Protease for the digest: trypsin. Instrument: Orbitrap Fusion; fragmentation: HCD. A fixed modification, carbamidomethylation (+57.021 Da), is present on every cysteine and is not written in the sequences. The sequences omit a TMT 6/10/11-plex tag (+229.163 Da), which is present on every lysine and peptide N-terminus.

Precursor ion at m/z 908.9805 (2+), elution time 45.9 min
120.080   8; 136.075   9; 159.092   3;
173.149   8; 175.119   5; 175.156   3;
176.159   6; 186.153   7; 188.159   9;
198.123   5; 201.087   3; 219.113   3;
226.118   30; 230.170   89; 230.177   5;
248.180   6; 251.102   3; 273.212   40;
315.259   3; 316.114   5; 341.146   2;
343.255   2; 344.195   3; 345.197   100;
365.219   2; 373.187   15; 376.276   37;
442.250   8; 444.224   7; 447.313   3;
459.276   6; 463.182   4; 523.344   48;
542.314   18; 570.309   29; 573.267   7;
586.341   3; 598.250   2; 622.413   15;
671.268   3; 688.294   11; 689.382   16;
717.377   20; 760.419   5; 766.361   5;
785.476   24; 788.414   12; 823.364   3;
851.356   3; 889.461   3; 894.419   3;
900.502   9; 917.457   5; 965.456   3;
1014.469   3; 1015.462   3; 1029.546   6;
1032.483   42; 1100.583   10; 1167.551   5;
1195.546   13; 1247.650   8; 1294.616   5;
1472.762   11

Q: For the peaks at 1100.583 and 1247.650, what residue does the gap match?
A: A gap of 147.067 fits phenylalanine (F), residue mass 147.068.

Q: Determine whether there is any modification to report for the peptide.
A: No modification to report.

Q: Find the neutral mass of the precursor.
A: The neutral mass is 1815.946 Da, from (m/z − 1.00728) × 2.

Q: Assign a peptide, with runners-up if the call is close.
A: DPQFAEDYVFK
Match probability: 99%

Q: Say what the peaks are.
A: 376.276: y1, 523.344: y2, 622.413: y3, 785.476: y4, 900.502: y5, 1029.546: y6, 1100.583: y7, 1247.650: y8, 1472.762: y10, 345.197: b1, 442.250: b2, 570.309: b3, 717.377: b4, 788.414: b5, 917.457: b6, 1032.483: b7, 1195.546: b8, 1294.616: b9, 1014.469: b7-H2O, 1015.462: b7-NH3, 542.314: a3, 689.382: a4, 760.419: a5, 889.461: a6, 1167.551: a8, 198.123: internal PQ-CO, 201.087: internal AE, 219.113: internal FA, 226.118: internal PQ, 316.114: internal AED, 373.187: internal PQF, 444.224: internal PQFA, 463.182: internal FAED, 573.267: internal PQFAE, 688.294: internal PQFAED, 120.080: immonium F, 136.075: immonium Y, 230.170: cleaved tag

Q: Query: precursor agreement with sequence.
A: Against the calculated m/z of 908.9797, the error is +0.9 ppm.

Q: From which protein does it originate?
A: 5'-3' exoribonuclease (Xrn2, A6K799), residues 757 to 767; number of other genes with the same peptide: 1.